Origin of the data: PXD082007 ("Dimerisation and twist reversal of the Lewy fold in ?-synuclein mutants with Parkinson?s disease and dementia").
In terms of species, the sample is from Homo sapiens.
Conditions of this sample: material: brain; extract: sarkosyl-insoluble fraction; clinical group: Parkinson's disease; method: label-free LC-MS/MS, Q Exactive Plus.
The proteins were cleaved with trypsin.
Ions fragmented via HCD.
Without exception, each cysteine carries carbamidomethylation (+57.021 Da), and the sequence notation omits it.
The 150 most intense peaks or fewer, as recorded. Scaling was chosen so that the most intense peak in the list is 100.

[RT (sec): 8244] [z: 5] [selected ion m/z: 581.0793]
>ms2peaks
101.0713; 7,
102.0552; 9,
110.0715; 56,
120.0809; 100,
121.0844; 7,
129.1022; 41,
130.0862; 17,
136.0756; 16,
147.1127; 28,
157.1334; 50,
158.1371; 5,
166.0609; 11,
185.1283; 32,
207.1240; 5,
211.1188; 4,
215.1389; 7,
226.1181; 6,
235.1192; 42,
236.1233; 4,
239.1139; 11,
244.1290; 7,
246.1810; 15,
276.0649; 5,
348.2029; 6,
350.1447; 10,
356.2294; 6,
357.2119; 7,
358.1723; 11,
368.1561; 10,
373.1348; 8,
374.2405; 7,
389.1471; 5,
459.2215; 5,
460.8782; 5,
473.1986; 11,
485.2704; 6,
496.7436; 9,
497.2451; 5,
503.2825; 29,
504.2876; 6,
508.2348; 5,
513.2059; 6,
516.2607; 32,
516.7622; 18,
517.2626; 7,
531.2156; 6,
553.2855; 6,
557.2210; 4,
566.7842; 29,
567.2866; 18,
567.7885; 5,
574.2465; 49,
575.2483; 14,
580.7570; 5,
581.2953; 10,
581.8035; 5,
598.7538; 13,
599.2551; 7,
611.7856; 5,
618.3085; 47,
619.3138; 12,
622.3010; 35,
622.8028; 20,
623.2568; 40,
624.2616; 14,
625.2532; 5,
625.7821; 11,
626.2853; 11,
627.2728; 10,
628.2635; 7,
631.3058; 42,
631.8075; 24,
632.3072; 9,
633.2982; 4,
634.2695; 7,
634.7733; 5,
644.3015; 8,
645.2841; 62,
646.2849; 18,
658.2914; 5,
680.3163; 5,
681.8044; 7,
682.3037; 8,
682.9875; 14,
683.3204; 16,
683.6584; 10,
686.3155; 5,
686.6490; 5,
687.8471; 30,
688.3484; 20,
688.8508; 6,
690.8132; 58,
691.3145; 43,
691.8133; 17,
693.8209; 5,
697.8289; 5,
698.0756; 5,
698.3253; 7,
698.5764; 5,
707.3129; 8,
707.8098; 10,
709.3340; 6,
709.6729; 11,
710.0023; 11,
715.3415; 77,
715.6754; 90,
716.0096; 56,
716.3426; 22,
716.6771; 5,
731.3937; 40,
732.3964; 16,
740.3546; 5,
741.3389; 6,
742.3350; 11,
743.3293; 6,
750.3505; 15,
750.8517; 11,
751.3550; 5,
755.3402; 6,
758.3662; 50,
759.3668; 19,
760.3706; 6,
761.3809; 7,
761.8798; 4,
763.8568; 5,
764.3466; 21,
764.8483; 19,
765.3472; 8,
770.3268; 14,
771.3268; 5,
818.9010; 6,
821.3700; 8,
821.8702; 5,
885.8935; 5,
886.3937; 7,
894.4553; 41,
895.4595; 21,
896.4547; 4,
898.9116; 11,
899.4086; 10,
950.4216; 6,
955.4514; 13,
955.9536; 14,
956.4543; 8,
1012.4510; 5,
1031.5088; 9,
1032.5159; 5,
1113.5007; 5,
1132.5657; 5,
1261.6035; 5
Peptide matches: {"LATDKNDPHLCDFIETHYLN(+0.98)EQVK": "confident"}
Monoisotopic mass: 2900.3651 Da
Mass error: -1.7 ppm
Explained intensity: 79%
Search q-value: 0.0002
From protein: Ferritin heavy chain (FTH1, P02794)
Precursor neutral mass: 2900.360 Da
Residues whose order the peaks leave open: L1-A2, T3-D7
Ions assigned:
imm(Q): 101.0713
imm(E): 102.0552
imm(H): 110.0715
imm(F): 120.0809
imm(F)+i: 121.0844
y1-H2O: 129.1022
y1-NH3: 130.0862
imm(Y): 136.0756
y1: 147.1127
a2: 157.1334
a2+i: 158.1371
b2: 185.1283
internal-PH-CO: 207.1240
internal-TH-CO: 211.1188
internal-PH: 235.1192
internal-PH+i: 236.1233
internal-TH: 239.1139
internal-DK: 244.1290
y2: 246.1810
internal-CD: 276.0649
internal-PHL: 348.2029
internal-DPH: 350.1447
y3-H2O: 356.2294
y3-NH3: 357.2119
internal-DKN: 358.1723
internal-ETH: 368.1561
internal-N(+0.98)EQ: 373.1348
y3: 374.2405
internal-LCD: 389.1471
internal-TDKN: 459.2215
b12(3+): 460.8782
internal-DKND: 473.1986
y4-H2O: 485.2704
b9(2+): 496.7436
b9(2+)+i: 497.2451
y4: 503.2825
y4+i: 504.2876
internal-PHLC: 508.2348
y8(2+): 516.2607
y8(2+)+i: 516.7622
y8(2+)+2i: 517.2626
internal-ETHY: 531.2156
b10(2+): 553.2855
y9(2+): 566.7842
y9(2+)+i: 567.2866
y9(2+)+2i: 567.7885
y5: 618.3085
y5+i: 619.3138
y10-H2O(2+): 622.3010
y10-H2O(2+)+i: 622.8028
internal-PHLCD: 623.2568
internal-PHLCD+i: 624.2616
y10(2+): 631.3058
y10(2+)+i: 631.8075
y10(2+)+2i: 632.3072
b11(2+): 633.2982
b12-H2O(2+): 681.8044
b12-NH3(2+): 682.3037
y16(3+): 682.9875
y16(3+)+i: 683.3204
y16(3+)+2i: 683.6584
y11(2+): 687.8471
y11(2+)+i: 688.3484
y11(2+)+2i: 688.8508
b12(2+): 690.8132
b12(2+)+i: 691.3145
b12(2+)+2i: 691.8133
y17(3+): 715.3415
y17(3+)+i: 715.6754
y17(3+)+2i: 716.0096
y17(3+)+3i: 716.3426
y6: 731.3937
y6+i: 732.3964
b7-H2O: 740.3546
b7-NH3: 741.3389
b13-H2O(2+): 755.3402
b7: 758.3662
b7+i: 759.3668
b7+2i: 760.3706
y12(2+): 761.3809
y12(2+)+i: 761.8798
b13(2+): 764.3466
b13(2+)+i: 764.8483
b13(2+)+2i: 765.3472
internal-PHLCDF: 770.3268
internal-PHLCDF+i: 771.3268
y13(2+): 818.9010
y7: 894.4553
y7+i: 895.4595
y14(2+): 898.9116
y14(2+)+i: 899.4086
y15(2+): 955.4514
y15(2+)+i: 955.9536
y15(2+)+2i: 956.4543
y8: 1031.5088
y8+i: 1032.5159
y9: 1132.5657
y10: 1261.6035